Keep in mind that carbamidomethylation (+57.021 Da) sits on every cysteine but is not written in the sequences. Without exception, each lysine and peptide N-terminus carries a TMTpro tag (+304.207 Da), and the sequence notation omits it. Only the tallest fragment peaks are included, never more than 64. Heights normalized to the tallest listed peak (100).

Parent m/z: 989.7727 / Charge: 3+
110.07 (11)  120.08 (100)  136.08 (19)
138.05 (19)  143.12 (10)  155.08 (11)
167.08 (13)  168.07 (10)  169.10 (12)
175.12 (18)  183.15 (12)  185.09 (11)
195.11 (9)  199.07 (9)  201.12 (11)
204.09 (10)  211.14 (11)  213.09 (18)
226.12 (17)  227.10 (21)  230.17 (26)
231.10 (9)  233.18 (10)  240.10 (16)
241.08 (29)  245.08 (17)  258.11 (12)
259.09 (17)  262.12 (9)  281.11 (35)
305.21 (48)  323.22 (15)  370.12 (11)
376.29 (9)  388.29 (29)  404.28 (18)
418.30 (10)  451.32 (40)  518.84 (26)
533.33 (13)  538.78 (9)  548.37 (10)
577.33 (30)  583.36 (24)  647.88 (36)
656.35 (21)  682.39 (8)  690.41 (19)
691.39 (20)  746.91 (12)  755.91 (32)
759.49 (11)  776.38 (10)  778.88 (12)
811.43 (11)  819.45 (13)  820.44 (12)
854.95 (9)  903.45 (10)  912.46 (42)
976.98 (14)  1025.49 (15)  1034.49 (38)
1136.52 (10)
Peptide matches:
- VEAKEES(+79.97)EESDEDM(+15.99)GFGLFD - low
- VEAKEESEES(+79.97)DEDM(+15.99)GFGLFD - low
The fragments leave the site open.
Fragment assignments (first sequence): 281.11 is y2, 404.28 is b1, 533.33 is b2, 518.84 is b4^2+, 583.36 is b5^2+, 647.88 is b6^2+, 682.39 is b7-98^2+, 746.91 is b8-98^2+, 811.43 is b9-98^2+, 854.95 is b10-98^2+, 912.46 is b11-98^2+, 976.98 is b12-98^2+, 1034.49 is b13-98^2+, 1136.52 is b15-98^2+, 376.29 is a1, 262.12 is int. GFG, 691.39 is int. KEE, 120.08 is immonium F, 305.21 is tag ion

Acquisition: Organism of origin: Homo sapiens. Sample details: material: cortical organoids. Protein digestion was performed with trypsin. Measured on Orbitrap Fusion Lumos (HCD).